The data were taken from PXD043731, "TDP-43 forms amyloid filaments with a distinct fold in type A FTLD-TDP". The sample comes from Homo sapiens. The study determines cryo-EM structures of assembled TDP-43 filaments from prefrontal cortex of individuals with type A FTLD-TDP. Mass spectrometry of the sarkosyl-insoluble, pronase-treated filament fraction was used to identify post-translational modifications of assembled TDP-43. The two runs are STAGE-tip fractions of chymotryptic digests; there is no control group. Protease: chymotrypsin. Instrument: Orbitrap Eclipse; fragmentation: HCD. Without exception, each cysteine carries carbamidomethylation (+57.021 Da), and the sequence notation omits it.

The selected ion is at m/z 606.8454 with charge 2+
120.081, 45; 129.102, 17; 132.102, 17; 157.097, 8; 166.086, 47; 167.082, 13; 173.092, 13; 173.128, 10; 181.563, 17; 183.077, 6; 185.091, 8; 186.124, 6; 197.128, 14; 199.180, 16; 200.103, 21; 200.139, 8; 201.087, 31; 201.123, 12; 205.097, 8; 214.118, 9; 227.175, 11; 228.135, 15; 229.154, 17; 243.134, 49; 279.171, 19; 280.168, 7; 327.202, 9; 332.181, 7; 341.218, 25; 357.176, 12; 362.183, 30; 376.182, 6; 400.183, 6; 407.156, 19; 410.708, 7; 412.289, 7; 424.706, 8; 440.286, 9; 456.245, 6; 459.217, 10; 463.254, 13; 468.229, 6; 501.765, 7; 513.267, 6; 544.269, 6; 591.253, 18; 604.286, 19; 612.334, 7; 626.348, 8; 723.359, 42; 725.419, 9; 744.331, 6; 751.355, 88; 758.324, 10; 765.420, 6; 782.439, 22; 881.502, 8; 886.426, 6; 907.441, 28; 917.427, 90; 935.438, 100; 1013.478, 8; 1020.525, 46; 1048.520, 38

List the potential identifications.
  LINVEGVGVAEL (0.99)

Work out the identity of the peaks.
y2-H2O	243.134
b3	341.218
b8	782.439
y1	132.102
a2	199.180
b2	227.175
b4	440.286
b7	725.419
b9	881.502
b6	626.348
a4	412.289
y3	332.181
b8-NH3	765.420

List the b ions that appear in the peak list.
b2, b3, b4, b6, b7, b8 and b9.

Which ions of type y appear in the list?
y1 and y3.

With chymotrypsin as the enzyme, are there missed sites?
Number missed: 1, directly after L1.

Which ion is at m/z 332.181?
The ion y3 gives the peak at m/z 332.181; it corresponds to the last 3 residues (AEL), charge 1+.